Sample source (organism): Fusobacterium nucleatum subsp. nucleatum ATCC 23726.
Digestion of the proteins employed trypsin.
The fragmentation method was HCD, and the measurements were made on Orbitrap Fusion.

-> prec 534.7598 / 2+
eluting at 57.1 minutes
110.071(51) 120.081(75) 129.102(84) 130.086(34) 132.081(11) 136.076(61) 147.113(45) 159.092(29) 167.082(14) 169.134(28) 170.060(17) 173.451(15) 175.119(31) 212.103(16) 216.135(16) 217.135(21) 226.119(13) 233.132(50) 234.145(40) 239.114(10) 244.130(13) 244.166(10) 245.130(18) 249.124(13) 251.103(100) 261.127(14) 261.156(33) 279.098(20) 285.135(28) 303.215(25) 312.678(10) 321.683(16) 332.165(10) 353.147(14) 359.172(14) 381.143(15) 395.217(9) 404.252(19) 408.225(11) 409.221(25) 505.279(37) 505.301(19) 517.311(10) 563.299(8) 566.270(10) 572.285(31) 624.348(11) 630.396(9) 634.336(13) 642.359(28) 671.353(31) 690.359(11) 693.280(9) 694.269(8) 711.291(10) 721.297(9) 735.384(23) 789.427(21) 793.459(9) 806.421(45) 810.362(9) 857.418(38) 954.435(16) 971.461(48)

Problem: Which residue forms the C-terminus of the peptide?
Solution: It is arginine (R).

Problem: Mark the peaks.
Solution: y1 +R at 175.12 | y3 +SF at 409.22 | y4 +Y at 572.29 | y5 +V at 671.35 | y7 +GE at 857.42 | y8 +N at 971.46 | b2 +PN at 212.10 | y8-NH3 at 954.44 | b4-NH3 at 381.14 | imm F at 120.08 | imm Y at 136.08

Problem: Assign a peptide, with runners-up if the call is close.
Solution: PNGEVYSFR
Reliability: 99%

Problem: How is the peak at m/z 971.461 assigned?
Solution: m/z 971.461 is labelled y8, which refers to the last 8 residues (NGEVYSFR), charge 1+.

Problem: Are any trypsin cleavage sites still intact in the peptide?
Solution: The peptide contains none.